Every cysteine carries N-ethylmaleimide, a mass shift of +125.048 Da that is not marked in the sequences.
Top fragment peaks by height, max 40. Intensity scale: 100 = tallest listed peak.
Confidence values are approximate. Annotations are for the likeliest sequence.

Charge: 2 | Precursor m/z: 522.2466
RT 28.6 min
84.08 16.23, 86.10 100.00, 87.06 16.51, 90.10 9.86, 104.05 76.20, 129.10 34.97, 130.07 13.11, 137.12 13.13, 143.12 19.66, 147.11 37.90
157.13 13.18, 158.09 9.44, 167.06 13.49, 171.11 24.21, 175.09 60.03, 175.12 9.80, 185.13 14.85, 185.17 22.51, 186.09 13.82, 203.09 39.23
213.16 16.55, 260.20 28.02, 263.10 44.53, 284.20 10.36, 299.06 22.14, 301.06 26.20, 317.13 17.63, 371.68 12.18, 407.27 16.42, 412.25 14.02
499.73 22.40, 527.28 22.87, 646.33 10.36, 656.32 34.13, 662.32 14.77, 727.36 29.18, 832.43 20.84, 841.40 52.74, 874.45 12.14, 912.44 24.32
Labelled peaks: 185.13 y1; 412.25 y3; 527.28 y4; 656.32 y5; 727.36 y6; 841.40 y7; 912.44 y8; 203.09 b2; 317.13 b3; 175.09 a2; 158.09 int. AN-CO; 186.09 int. AN; 86.10 imm L/I; 87.06 imm N; 104.05 imm M
Proposed peptides:
1. MANAEDLNR(+10) - high
Theoretical neutral mass: 1042.4741 Da
Mass error: +4.3 ppm
Matched intensity: 52%
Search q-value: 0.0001
From protein: MAU2 chromatid cohesion factor homolog (Mau2, Q9VFC0)
Residues: 482-490
Protein's organism: Drosophila melanogaster
Neutral mass: 1042.479 Da
Order not fixed by the main ion series: L7-N8

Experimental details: Sample source (organism): Drosophila melanogaster. Sample details: strain: S2R+; material: cells; silac mix: Hakai knockdown (heavy) vs lacZ control knockdown (light), forward. Cleavage enzyme: trypsin. Run on Q Exactive Plus, fragmented with HCD.